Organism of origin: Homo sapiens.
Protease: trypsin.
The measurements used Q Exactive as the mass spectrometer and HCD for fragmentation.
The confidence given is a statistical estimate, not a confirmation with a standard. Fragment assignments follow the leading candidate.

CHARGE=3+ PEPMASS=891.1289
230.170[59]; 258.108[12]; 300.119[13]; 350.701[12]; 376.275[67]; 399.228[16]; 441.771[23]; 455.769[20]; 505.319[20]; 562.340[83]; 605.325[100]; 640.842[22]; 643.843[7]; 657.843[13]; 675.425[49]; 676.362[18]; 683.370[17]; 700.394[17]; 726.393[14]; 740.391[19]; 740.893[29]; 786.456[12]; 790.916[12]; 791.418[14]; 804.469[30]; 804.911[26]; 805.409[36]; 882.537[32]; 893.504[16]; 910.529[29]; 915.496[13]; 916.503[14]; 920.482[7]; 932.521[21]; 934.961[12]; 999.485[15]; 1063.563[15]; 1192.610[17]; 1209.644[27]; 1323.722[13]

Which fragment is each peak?
376.275: y1 +K(+229.16), 505.319: y2 +E, 562.340: y3 +G, 675.425: y4 +L, 804.469: y5 +E, 932.521: y6 +Q, 1063.563: y7 +M, 1192.610: y8 +E, 700.394: b4, 350.701: b4 2+, 399.228: b5 2+ +P, 910.529: b6 +I, 455.769: b6 2+, 1209.644: b9 +PSD, 605.325: b9 2+, 640.842: b10 2+ +A, 676.362: b11 2+ +A, 740.391: b12 2+ +Q, 804.911: b13 2+ +E, 786.456: y5-H2O, 915.496: y6-NH3, 683.370: b4-NH3, 893.504: b6-NH3, 882.537: a6, 258.108: int QE, 300.119: int PSD, 230.170: whole tag, 740.893: b12 2+ 13C, 805.409: b13 2+ 13C, 916.503: y6-NH3 13C

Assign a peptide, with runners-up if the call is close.
(+229.16)-GRQEPIPSDAAQEMQELGEK(+229.16) (confidence 99%)